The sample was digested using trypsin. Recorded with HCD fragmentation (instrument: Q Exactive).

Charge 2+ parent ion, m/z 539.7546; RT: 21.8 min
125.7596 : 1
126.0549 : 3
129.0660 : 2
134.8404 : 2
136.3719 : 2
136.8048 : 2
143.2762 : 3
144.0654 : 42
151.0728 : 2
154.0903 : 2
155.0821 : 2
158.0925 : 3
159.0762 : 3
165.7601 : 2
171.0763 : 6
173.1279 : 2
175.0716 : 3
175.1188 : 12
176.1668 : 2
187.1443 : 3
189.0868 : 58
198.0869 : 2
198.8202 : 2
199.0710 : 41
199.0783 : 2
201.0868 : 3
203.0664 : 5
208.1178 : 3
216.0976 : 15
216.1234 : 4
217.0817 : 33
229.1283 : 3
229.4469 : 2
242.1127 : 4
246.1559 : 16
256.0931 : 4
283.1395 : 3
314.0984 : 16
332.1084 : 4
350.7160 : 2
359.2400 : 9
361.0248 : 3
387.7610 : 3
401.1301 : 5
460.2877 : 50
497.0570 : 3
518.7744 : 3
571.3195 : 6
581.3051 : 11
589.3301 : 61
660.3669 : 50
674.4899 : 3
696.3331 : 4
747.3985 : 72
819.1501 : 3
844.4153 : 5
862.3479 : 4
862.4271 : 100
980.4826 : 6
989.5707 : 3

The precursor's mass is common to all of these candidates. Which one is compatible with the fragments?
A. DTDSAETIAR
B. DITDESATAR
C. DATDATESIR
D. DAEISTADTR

It is A, DTDSAETIAR. Match counts for b and y ions: 10 for A, 2 for B, 1 for C and 1 for D.

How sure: firm
Ions assigned:
m/z 862.4271: y8
m/z 747.3985: y7
m/z 589.3301: y5
m/z 189.0868: a2
m/z 460.2877: y4
m/z 660.3669: y6
m/z 199.0710: b2-H2O
m/z 217.0817: b2
m/z 314.0984: b3-H2O
m/z 246.1559: y2
m/z 175.1188: y1
m/z 359.2400: y3
m/z 571.3195: y5-H2O
m/z 844.4153: y8-H2O
m/z 401.1301: b4-H2O
m/z 203.0664: internal DS
m/z 332.1084: b3
m/z 159.0762: internal SA
m/z 229.1283: y2-NH3
m/z 201.0868: internal AE
m/z 158.0925: y1-NH3
m/z 175.0716: internal DS-CO